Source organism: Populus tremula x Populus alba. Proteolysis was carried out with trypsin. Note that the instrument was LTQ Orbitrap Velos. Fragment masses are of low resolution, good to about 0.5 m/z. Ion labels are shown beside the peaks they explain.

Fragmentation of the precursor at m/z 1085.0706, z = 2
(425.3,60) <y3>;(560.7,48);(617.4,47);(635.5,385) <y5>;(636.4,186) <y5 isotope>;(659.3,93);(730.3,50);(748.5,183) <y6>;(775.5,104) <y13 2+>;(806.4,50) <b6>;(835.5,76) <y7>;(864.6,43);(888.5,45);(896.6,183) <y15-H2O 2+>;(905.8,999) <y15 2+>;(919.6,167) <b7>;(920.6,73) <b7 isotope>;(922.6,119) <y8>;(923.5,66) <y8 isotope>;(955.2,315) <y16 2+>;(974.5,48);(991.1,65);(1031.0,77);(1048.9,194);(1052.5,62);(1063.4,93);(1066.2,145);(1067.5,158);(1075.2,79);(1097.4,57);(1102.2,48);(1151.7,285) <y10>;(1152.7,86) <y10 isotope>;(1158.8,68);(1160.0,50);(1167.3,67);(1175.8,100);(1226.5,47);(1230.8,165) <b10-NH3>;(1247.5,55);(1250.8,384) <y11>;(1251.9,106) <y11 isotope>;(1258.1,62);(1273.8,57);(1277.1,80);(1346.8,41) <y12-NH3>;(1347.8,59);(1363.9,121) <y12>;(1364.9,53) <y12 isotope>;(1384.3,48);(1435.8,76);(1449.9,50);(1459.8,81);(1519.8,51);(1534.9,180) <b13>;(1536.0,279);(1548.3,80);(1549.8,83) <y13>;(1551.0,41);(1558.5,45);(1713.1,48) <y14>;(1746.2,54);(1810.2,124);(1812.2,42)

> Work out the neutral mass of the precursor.
Take the m/z, subtract 1.00728, multiply what remains by 2, and you get 2168.127 Da.

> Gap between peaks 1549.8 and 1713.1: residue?
The peaks are 163.3 apart, matching tyrosine (Y) with residue mass 163.1.

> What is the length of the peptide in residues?
It has 18 residues.

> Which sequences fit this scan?
LFVPYWIVNDSSLPLSYR
Est. probability: 0.99

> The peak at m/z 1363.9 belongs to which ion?
That peak, m/z 1363.9, is y12: the last 12 residues (IVNDSSLPLSYR), charge 1+.

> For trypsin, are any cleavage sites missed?
Missed sites: 0.